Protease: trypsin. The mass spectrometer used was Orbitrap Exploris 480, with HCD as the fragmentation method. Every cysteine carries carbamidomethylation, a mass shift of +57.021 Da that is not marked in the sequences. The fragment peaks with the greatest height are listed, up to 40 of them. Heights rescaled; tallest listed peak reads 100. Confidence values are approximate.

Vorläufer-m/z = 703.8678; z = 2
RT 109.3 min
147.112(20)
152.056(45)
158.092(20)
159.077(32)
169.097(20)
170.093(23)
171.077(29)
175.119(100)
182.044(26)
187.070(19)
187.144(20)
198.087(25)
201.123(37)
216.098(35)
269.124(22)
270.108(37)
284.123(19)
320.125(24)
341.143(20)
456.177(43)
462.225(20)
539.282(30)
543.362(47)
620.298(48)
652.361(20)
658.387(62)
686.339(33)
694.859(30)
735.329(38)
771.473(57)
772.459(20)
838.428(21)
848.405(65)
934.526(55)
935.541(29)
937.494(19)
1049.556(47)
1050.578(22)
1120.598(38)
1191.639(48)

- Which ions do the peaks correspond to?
  175.119 (y1+ +R), 543.362 (y5+), 658.387 (y6+ +D), 771.473 (y7+ +I), 934.526 (y8+ +Y), 1049.556 (y9+ +D), 1120.598 (y10+ +A), 1191.639 (y11+ +A), 216.098 (b2+ +QS), 158.092 (y1-NH3+), 198.087 (b2-H2O+), 269.124 (b3-H2O+), 270.108 (b3-NH3+), 341.143 (b4-NH3+), 456.177 (b5-NH3+), 694.859 (precursor-H2O++), 159.077 (int. SA), 187.070 (int. AD)

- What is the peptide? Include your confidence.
  QSAADYIDLLAAR
Match confidence: high, 99%
Other possibilities: none in contention

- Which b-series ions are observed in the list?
  b2.

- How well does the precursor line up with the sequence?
  Error in ppm: +0.6 (calculated m/z 703.8673).

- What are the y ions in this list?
  y1, y5, y6, y7, y8, y9, y10 and y11.